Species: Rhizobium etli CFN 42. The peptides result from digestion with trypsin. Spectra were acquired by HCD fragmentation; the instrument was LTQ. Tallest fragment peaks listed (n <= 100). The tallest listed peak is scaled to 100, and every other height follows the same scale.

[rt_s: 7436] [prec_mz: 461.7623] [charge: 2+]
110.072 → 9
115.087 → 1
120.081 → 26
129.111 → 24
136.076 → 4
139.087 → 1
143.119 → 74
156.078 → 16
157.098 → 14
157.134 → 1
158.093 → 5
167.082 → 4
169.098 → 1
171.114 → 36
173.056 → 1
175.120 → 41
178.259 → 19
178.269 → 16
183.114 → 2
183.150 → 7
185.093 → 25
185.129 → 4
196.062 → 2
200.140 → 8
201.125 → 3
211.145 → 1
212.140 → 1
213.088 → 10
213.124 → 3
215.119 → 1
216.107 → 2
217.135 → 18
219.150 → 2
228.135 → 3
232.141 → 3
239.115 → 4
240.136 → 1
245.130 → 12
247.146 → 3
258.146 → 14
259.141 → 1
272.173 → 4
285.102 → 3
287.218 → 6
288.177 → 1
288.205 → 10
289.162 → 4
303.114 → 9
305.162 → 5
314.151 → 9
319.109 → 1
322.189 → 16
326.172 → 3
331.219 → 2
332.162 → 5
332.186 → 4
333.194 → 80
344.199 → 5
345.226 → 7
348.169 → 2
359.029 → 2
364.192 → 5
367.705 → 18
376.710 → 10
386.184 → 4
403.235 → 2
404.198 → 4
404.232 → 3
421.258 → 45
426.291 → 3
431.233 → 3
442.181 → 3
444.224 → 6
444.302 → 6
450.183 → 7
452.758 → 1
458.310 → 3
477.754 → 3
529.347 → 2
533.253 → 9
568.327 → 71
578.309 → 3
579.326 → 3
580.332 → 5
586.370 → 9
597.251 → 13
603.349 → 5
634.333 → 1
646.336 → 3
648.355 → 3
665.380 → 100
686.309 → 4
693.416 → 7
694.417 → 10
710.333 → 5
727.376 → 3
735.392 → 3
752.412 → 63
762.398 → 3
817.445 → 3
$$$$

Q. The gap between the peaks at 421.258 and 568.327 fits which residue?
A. It works out to 147.069, which fits phenylalanine (F) (residue mass 147.068).

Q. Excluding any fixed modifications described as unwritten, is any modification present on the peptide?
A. None.

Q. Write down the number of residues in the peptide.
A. The peptide is 8 residues long.

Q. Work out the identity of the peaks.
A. 665.380 y5, 333.194 y5(2+), 143.119 a2, 568.327 y4, 752.412 y6, 421.258 y3, 175.120 y1, 171.114 b2, 120.081 imm(F), 185.093 int SP, 367.705 y6-H2O(2+), 217.135 int PF-CO, 322.189 y2, 157.098 int SP-CO, 258.146 b3, 245.130 int PF, 376.710 y6(2+), 314.151 int SPF-H2O, 305.162 y2-NH3, 332.162 int SPF, 344.199 int PFV, 158.093 y1-NH3, 167.082 int SP-H2O, 648.355 y5-NH3, 404.232 y3-NH3, 735.392 y6-NH3, 201.125 int LS, 247.146 int FV, 431.233 int SPFV, 183.114 int LS-H2O, 219.150 int FV-CO, 240.136 b3-H2O, 452.758 parent-H2O(2+)

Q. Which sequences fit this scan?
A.
#1 GLSPFVFR (0.99)

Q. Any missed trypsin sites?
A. Missed sites: 0.

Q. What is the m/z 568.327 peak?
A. The signal at m/z 568.327 corresponds to y4, namely the last 4 residues (FVFR), charge 1+.